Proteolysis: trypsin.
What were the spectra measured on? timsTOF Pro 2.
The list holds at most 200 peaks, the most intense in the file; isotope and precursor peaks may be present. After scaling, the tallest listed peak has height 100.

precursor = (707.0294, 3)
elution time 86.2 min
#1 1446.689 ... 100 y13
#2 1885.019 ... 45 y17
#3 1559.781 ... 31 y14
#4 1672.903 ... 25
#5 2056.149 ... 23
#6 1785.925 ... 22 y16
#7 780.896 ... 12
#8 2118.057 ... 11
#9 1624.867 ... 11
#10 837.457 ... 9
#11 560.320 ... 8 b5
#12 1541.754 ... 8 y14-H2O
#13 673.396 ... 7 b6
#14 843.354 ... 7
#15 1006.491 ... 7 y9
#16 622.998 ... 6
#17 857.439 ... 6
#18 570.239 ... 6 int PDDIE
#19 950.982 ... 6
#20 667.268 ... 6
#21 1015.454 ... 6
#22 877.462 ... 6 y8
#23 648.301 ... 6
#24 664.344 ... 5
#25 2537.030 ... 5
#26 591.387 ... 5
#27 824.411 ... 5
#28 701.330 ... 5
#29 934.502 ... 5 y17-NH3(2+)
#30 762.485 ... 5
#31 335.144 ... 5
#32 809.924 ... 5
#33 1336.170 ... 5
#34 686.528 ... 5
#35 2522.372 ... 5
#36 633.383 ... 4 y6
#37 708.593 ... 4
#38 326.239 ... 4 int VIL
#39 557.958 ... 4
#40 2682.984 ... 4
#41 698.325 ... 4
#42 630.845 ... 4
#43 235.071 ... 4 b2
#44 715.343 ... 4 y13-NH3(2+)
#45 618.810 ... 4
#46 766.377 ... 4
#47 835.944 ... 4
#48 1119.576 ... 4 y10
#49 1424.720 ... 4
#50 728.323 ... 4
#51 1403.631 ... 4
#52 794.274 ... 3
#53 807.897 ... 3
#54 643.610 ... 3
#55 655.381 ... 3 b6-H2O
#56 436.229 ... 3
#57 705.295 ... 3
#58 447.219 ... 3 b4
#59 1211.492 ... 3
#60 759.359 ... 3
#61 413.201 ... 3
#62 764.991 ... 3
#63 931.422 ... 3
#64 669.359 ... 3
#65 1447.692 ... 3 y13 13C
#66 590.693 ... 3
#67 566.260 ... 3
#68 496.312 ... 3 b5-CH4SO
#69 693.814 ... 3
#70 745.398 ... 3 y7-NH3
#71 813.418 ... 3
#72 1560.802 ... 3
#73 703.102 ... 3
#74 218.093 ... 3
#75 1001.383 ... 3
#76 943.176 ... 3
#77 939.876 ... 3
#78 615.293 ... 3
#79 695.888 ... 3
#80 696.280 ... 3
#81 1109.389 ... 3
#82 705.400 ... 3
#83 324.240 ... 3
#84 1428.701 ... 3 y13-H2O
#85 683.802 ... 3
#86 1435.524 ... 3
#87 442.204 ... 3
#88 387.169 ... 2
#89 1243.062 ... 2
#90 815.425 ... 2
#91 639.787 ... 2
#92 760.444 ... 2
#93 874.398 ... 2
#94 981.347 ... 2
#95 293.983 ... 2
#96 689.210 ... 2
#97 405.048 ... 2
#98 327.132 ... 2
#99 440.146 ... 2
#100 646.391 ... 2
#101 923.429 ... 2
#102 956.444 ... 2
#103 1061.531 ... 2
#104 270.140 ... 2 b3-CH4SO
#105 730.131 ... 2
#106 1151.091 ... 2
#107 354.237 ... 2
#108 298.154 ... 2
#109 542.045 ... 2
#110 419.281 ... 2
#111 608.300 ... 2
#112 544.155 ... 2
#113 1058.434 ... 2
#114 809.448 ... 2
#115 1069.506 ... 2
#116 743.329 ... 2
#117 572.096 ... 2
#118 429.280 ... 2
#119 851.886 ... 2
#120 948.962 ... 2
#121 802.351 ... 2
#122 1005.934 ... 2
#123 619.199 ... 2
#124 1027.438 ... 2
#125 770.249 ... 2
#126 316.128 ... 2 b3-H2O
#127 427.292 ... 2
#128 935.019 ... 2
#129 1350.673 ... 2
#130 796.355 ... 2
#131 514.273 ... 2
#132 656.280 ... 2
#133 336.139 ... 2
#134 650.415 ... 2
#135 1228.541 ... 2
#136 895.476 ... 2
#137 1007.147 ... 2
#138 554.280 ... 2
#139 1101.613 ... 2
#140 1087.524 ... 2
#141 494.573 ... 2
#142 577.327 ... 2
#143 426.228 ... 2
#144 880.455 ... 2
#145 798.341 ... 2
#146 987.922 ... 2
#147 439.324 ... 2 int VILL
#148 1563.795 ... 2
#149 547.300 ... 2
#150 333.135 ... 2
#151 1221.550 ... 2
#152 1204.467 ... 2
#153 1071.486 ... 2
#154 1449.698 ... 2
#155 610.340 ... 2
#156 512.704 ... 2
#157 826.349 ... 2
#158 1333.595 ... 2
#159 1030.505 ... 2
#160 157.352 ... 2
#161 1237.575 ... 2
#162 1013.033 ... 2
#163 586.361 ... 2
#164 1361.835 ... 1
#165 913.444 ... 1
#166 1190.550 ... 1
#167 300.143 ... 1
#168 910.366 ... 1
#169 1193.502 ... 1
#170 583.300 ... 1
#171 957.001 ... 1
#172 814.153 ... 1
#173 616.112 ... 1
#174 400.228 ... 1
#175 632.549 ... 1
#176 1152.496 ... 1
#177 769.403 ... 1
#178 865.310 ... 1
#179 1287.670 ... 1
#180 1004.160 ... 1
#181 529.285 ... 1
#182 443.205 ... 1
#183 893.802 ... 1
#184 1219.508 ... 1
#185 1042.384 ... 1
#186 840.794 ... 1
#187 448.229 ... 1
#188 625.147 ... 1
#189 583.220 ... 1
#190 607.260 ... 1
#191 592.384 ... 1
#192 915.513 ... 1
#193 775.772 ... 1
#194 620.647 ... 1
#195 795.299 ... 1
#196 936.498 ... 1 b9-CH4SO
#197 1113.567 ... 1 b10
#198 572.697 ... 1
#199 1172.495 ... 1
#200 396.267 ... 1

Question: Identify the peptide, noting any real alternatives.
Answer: SM[+15.9949]VILLPDDIEDESTGLKK
P(correct): 99%
Other contenders: n/a

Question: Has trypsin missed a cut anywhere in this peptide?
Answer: 1 skipped, after K18.